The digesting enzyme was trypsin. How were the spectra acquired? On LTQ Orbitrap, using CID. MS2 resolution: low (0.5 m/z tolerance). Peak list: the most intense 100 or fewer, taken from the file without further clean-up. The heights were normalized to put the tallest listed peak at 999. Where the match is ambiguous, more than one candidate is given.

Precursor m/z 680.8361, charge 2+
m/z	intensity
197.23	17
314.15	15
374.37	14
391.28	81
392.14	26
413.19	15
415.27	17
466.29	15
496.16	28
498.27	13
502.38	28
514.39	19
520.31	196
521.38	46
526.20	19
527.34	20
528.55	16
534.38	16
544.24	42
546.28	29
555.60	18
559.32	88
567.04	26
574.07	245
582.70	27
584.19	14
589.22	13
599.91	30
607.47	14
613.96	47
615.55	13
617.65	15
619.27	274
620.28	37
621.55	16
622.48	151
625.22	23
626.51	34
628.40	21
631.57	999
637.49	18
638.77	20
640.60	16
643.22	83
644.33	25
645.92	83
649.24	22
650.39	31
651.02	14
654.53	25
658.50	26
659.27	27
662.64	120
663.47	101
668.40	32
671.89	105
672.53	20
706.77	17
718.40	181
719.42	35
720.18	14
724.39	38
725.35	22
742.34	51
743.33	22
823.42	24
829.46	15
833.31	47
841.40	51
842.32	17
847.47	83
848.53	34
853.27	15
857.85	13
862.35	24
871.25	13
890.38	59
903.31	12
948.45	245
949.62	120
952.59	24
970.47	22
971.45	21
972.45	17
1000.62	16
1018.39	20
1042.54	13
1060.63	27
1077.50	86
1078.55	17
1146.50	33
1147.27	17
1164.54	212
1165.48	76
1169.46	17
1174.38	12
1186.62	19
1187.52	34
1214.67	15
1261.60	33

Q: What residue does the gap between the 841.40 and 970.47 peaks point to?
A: That is a gap of 129.07, so it matches glutamate (E) (residue mass 129.04).

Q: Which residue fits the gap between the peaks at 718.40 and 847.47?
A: The separation is 129.07, consistent with glutamate (E) at residue mass 129.04.

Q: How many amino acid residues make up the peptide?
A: It has 12 residues.

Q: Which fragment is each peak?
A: 631.57 = y11^2, 619.27 = y5, 948.45 = y8, 1164.54 = y10, 520.31 = y4, 718.40 = y6, 622.48 = y11-H2O^2, 949.62 = y8+i, 671.89 = precursor-H2O^2, 1077.50 = y9, 847.47 = y7, 643.22 = b6, 391.28 = y3, 1165.48 = y10+i, 742.34 = b7, 841.40 = b8, 521.38 = y4+i, 724.39 = b7-H2O, 620.28 = y5+i, 719.42 = y6+i, 848.53 = y7+i, 1146.50 = y10-H2O, 1261.60 = y11, 496.16 = b5-H2O, 392.14 = y3+i, 644.33 = b6+i, 823.42 = b8-H2O, 952.59 = b9-H2O, 625.22 = b6-H2O, 970.47 = b9, 743.33 = b7+i, 725.35 = b7-H2O+i, 842.32 = b8+i, 1078.55 = y9+i

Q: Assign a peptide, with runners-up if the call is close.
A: VPSETEVVETDR
Confidence in the match: 0.99